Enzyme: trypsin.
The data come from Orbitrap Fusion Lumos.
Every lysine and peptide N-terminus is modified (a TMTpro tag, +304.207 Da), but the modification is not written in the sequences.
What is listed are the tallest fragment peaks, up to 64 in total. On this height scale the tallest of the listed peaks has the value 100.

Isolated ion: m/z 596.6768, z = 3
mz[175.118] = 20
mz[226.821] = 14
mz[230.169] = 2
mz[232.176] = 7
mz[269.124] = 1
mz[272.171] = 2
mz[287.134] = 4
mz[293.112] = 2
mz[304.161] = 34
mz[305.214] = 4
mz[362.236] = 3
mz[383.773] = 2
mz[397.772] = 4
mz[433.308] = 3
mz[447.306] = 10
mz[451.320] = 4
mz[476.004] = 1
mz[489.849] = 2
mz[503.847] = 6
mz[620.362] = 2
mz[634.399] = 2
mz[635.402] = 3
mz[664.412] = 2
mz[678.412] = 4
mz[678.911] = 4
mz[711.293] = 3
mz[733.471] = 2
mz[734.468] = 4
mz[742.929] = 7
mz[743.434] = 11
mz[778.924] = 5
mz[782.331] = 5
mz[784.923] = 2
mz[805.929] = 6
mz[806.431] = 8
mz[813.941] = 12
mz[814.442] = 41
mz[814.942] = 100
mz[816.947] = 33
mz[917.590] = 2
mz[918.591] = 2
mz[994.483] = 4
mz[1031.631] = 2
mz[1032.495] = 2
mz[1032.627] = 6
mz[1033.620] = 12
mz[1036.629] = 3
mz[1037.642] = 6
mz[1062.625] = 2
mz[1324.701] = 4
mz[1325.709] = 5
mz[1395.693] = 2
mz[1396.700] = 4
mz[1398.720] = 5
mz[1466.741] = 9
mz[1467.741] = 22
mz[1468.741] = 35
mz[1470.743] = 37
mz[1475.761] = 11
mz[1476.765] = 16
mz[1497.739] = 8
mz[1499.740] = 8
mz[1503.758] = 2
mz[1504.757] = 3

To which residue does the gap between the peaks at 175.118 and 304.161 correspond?
A difference of 129.043 is observed; it matches glutamate (E), residue mass 129.043.

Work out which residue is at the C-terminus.
Arginine (R).

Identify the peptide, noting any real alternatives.
GKVIADYEER, 99%

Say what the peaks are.
- y2, 304.161
- y1, 175.118
- b8^2+i, 743.434
- b3^2, 447.306
- b8^2, 742.929
- b4^2, 503.847
- y6, 782.331
- b7^2+i, 678.911
- b2^2, 397.772
- y8, 994.483
- y2-NH3, 287.134
- b7^2, 678.412
- intact tag, 305.214
- y5, 711.293
- b1, 362.236

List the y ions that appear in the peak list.
y1, y2, y5, y6 and y8.

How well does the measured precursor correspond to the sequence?
+0.6 ppm, based on a calculated m/z of 596.6764.